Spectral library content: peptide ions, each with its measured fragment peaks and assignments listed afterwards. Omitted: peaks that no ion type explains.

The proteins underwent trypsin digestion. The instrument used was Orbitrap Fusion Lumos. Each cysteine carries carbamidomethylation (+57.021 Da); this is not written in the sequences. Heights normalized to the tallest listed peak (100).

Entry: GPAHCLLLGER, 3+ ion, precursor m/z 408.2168
m=997.52 h=3.2 [y8]
m=860.47 h=11.1 [y7]
m=749.38 h=11.7 [b7]
m=721.38 h=6.1 [a7]
m=700.44 h=5.2 [y6]
m=636.29 h=33.0 [b6]
m=608.30 h=66.1 [a6]
m=587.35 h=21.9 [y5]
m=579.27 h=4.7 [int PAHCL]
m=523.21 h=9.2 [b5]
m=474.27 h=100.0 [y4]
m=466.19 h=5.1 [int PAHC]
m=457.24 h=8.8 [y4-NH3]
m=369.13 h=3.6 [int AHC]
m=361.18 h=86.5 [y3]
m=344.16 h=10.5 [y3-NH3]
m=304.16 h=3.6 [y2]
m=298.10 h=4.8 [int HC]
m=294.18 h=5.8 [y5++]
m=287.13 h=3.2 [y2-NH3]
m=237.64 h=2.7 [y4++]
m=226.12 h=2.1 [b3]
m=209.10 h=6.9 [int AH]
m=187.07 h=5.0 [int GE]
m=181.11 h=2.1 [int AH-CO]
m=175.12 h=31.5 [y1]
m=171.11 h=2.9 [int LG]
m=159.08 h=3.4 [int GE-CO]
m=158.09 h=8.3 [y1-NH3]
m=155.08 h=2.2 [b2]
m=133.04 h=11.8 [immonium C(cam)]
m=127.09 h=6.5 [a2]
m=110.07 h=11.8 [immonium H]
Confidence: 0.99